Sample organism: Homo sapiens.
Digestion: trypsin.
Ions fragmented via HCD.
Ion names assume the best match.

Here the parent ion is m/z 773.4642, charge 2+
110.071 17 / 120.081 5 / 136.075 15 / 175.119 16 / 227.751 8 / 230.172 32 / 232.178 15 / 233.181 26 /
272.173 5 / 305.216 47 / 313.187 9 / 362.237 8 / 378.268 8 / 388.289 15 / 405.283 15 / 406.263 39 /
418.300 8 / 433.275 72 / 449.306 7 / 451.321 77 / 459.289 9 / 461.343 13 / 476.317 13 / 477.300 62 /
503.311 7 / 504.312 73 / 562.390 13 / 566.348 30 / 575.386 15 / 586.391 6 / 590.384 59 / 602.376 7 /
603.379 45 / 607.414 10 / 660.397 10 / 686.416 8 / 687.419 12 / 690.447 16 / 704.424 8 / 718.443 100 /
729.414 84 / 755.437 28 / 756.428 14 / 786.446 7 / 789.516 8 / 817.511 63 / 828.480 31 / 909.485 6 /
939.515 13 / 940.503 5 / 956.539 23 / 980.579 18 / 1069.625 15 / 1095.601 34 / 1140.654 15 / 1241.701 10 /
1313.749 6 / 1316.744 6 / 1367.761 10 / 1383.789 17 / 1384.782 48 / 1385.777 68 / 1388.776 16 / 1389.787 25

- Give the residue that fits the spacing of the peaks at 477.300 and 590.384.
  That is a gap of 113.084, so it matches leucine or isoleucine (L/I) (residue mass 113.084).

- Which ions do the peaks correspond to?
  136.075 = imm Y | 305.216 = intact tag | 313.187 = int ALQ | 378.268 = a1 | 406.263 = b1 | 449.306 = a2 | 451.321 = y1 | 459.289 = b2-H2O | 477.300 = b2 | 562.390 = a3 | 566.348 = y2 | 590.384 = b3 | 690.447 = a4 | 718.443 = b4 | 729.414 = y3 | 789.516 = a5 | 817.511 = b5 | 828.480 = y4 | 939.515 = y5-NH3 | 956.539 = y5 | 980.579 = b6 | 1069.625 = y6 | 1095.601 = b7 | 1140.654 = y7

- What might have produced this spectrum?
  [+304.2071]-TALQVYDK[+304.2071] (99%)

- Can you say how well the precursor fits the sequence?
  Calculation gives m/z 773.4602, hence an error of +5.1 ppm.